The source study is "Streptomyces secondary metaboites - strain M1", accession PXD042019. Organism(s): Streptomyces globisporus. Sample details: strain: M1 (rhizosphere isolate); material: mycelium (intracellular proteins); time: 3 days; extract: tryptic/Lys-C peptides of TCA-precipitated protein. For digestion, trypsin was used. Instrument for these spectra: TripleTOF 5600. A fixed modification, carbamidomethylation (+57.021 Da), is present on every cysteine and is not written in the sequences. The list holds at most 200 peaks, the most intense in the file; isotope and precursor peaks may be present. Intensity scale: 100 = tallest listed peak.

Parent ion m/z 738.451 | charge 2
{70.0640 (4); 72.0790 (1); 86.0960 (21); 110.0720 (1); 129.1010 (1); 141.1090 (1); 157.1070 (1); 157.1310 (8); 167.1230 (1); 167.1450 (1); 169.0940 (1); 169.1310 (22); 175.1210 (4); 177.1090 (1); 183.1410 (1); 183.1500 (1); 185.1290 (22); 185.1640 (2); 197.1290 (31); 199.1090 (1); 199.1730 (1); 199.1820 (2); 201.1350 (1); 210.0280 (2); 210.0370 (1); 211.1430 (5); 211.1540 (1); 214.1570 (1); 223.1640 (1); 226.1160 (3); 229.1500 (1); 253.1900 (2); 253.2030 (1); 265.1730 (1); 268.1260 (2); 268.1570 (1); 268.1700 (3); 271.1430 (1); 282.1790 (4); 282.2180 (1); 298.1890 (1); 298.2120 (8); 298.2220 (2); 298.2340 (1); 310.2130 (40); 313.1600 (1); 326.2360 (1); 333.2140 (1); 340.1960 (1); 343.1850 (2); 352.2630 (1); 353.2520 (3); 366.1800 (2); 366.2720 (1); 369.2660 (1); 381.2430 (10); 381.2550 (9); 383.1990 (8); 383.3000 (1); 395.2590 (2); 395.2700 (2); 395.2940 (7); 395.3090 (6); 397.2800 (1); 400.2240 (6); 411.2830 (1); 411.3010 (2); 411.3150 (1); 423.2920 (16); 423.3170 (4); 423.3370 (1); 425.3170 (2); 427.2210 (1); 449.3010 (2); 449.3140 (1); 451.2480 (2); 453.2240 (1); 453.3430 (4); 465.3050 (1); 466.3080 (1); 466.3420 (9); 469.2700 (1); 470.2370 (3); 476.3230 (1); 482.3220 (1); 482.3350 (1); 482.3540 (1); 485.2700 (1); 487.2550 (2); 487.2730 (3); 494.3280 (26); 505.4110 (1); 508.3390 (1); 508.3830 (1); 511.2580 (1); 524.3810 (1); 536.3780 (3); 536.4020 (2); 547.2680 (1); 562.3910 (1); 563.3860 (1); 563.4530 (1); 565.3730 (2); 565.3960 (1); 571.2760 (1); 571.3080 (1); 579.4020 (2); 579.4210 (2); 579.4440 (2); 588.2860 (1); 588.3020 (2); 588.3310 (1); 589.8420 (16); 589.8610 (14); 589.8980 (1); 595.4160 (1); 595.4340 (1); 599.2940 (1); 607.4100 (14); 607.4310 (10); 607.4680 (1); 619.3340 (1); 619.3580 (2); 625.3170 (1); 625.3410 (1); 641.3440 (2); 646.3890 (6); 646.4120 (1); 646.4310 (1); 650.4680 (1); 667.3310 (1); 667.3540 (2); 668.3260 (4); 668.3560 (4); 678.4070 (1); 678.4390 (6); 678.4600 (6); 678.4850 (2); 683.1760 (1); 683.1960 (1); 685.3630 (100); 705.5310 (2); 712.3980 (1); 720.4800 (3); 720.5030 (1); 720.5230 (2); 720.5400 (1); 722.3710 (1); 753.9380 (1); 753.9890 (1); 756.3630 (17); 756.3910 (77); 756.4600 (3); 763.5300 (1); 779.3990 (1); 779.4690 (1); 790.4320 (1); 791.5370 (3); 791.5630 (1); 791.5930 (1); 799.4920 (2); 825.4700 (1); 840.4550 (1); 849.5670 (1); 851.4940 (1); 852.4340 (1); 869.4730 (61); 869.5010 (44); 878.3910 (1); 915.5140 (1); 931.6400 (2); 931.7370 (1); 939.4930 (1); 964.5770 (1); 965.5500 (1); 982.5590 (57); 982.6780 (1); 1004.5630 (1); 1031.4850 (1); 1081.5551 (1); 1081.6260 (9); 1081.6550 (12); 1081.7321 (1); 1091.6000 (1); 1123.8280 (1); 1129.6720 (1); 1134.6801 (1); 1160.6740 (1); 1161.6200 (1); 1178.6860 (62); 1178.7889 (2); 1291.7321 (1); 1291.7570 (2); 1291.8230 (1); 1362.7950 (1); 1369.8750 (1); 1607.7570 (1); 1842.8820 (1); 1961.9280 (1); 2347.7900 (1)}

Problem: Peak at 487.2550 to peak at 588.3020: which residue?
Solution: A difference of 101.0470 is observed; it matches threonine (T), residue mass 101.0477.

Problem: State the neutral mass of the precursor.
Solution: The expression (m/z − 1.00728) × 2 evaluates to 1474.887 Da.

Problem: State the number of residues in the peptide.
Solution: 14 residues long.

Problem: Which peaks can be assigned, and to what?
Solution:
mz,ion
175.1210,y1
400.2240,y3
487.2550,y4
588.3020,y5
685.3630,y6
756.3910,y7
869.4730,y8
982.5590,y9
1081.6260,y10
1178.6860,y11
589.8420,y11^2
1291.7570,y12
646.3890,y12^2
1362.7950,y13
185.1290,b2
298.2120,b3
395.2700,b4
494.3280,b5
607.4100,b6
720.5030,b7
791.5370,b8
157.1070,y1-18
383.1990,y3-17
470.2370,y4-17
571.2760,y5-17
667.3540,y6-18
668.3260,y6-17
852.4340,y8-17
965.5500,y9-17
1160.6740,y11-18
476.3230,b5-18
157.1310,a2
579.4210,a6
169.0940,internal AP
211.1430,internal LP
226.1160,internal PQ
282.1790,internal ALP
381.2430,internal ALPV
395.2590,internal LLAP
397.2800,internal VLLA
423.2920,internal LPVL
70.0640,Imm-P
72.0790,Imm-V
86.0960,Imm-L/I

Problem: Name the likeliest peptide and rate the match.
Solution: LALPVLLAPTSPQR
Estimated probability: 0.99

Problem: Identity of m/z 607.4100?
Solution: That's b6 at m/z 607.4100, in other words the first 6 residues (LALPVL), charge 1+.

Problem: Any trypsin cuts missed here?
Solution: Missed sites: 0.

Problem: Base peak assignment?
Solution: What appears at m/z 685.3630 is y6, namely the last 6 residues (PTSPQR), charge 1+.

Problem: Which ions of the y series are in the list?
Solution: y1, y3, y4, y5, y6, y7, y8, y9, y10, y11, y12 and y13.